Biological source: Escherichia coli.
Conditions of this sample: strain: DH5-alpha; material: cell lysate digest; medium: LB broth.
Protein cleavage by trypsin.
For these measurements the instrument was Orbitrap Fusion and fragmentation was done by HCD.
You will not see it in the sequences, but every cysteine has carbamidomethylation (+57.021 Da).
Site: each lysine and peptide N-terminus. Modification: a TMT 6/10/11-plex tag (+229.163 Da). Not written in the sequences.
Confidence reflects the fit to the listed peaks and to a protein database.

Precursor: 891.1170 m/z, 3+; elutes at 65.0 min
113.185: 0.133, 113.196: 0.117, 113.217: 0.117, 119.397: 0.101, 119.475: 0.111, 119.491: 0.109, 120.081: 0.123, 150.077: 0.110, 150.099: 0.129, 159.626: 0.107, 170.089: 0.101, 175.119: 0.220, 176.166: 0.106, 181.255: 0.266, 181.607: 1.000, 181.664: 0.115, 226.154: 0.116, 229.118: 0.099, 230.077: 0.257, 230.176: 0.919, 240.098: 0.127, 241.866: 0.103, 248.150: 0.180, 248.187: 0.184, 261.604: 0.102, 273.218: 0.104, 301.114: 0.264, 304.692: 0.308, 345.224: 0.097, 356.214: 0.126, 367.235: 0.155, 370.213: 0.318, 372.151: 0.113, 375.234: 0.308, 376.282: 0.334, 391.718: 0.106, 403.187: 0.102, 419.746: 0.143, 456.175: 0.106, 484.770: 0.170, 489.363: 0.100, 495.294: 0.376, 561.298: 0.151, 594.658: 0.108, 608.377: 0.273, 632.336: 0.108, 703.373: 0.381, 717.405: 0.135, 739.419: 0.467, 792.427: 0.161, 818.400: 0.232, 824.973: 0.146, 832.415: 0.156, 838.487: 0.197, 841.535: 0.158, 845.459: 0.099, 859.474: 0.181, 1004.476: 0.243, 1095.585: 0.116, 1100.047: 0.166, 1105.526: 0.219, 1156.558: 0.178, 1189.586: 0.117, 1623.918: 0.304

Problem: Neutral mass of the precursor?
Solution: Using (m/z − 1.00728) × 3, the mass is 2670.329 Da.

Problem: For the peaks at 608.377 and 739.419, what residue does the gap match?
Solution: A difference of 131.042 is observed; it matches methionine (M), residue mass 131.040.

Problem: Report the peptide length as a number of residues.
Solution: Residues: 21.

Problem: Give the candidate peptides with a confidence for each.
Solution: HQLMVEQLDNETWDAAADTVR
Estimated probability: 99%

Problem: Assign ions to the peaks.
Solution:
175.119  y1
375.234  y3
561.298  y5
632.336  y6
703.373  y7
818.400  y8
1004.476  y9
1105.526  y10
367.235  b1
495.294  b2
248.150  b2^2
608.377  b3
304.692  b3^2
739.419  b4
370.213  b4^2
838.487  b5
419.746  b5^2
1095.585  b7

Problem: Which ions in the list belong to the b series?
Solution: b1, b2, b3, b4, b5 and b7.

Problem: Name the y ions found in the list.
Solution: y1, y3, y5, y6, y7, y8, y9 and y10.

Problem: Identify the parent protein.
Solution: Co-chaperone protein HscB (hscB, P0A6M1), residues 129 to 149.